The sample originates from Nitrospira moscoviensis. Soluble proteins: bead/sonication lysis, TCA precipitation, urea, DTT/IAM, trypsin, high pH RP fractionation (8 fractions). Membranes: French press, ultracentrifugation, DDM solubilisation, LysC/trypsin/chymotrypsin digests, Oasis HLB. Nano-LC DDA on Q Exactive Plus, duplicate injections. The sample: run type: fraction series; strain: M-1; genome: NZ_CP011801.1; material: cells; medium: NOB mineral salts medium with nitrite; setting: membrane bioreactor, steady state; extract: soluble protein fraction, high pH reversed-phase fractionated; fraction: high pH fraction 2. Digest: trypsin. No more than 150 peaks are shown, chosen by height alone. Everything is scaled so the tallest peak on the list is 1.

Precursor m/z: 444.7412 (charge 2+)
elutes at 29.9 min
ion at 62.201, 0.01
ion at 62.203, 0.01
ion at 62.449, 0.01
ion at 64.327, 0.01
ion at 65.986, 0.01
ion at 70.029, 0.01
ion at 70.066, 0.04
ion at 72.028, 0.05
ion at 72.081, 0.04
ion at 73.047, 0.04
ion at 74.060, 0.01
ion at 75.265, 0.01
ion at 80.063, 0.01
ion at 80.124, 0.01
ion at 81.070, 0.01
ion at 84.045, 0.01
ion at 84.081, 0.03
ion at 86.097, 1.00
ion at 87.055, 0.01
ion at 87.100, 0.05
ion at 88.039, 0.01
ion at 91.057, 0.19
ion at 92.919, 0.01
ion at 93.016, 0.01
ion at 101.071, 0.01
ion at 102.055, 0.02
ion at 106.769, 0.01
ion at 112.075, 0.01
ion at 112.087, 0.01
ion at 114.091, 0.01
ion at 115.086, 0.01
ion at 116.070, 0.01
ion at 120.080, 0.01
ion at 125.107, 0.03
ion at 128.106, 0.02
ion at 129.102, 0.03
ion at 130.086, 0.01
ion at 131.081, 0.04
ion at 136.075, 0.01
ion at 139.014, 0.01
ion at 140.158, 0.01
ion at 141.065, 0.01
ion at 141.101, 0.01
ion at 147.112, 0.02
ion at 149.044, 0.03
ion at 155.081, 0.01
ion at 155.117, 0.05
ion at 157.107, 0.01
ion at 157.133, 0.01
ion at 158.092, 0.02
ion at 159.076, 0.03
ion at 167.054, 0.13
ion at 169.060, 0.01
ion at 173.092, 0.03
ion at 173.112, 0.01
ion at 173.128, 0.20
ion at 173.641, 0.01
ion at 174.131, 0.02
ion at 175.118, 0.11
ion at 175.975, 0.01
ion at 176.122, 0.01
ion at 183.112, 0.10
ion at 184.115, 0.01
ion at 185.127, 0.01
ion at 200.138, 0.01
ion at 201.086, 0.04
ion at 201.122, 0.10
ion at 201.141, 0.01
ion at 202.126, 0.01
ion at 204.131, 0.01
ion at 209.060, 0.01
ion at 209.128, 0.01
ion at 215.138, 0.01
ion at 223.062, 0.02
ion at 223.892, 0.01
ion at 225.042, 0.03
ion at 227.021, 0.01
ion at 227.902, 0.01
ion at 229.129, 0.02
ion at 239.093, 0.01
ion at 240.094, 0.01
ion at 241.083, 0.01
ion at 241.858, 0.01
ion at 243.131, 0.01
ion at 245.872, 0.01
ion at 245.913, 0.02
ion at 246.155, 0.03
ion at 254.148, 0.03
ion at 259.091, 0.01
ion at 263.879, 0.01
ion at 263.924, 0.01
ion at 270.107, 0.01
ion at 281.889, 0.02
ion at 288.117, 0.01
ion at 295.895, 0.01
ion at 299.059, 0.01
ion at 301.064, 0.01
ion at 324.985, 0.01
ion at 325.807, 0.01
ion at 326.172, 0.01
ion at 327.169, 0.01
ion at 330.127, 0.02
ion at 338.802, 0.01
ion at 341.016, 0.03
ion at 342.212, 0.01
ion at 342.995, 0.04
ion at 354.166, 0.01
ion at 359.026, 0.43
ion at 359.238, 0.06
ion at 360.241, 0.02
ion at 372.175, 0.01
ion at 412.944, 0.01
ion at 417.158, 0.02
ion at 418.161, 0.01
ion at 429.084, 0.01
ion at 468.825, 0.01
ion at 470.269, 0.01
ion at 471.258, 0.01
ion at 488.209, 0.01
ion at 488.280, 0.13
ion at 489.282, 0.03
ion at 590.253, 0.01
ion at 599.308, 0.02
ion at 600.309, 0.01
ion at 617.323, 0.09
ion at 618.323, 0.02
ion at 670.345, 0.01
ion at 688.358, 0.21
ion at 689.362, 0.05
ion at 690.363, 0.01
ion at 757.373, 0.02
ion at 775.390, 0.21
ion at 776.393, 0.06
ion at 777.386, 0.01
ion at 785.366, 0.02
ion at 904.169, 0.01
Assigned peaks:
y1 +R	175.118
y2 +A	246.155
y3 +L	359.238
y4 +E	488.280
y5 +E	617.323
y6 +A	688.358
y7 +S	775.390
b2 +LS	201.122
y1-H2O	157.107
y1-NH3	158.092
y2-NH3	229.129
y3-NH3	342.212
y4-H2O	470.269
y4-NH3	471.258
y5-H2O	599.308
y6-H2O	670.345
y7-H2O	757.373
b2-H2O	183.112
b3-H2O	254.148
a2	173.128
int SA-CO	131.081
int SA-H2O	141.065
int LA-CO	157.133
int SA	159.076
int AE-CO	173.092
int LA	185.127
int AE	201.086
int EL-CO	215.138
int EL	243.131
int EE	259.091
int SAE-H2O	270.107
int SAE	288.117
int AEE	330.127
int EEL-H2O	354.166
int EEL	372.175
int SAEE	417.158
imm. E-H2O	84.045
imm. L/I	86.097
imm. E	102.055
imm. R-NH3	112.087
imm. L/I+i	87.100
a2+i	174.131
y1+i	176.122
b2-H2O+i	184.115
b2+i	202.126
y3+i	360.241
int SAEE+i	418.161
y4+i	489.282
y5-H2O+i	600.309
y5+i	618.323
y6+i	689.362
y6+2i	690.363
y7+i	776.393
Potential peptides:
* LSAEELAR (almost certain, 99%)
Elemental formula: C37H65N11O14
Precursor error: -3.8 ppm
Intensity explained: 63%
Bonds covered: 7 of 7
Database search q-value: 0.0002
Protein: Putative Cation efflux system protein CzcB (NITMOv2_3909, A0A0K2GH59)
Residues: 54-61
Organism: Nitrospira moscoviensis
Order not fixed by the main ion series: none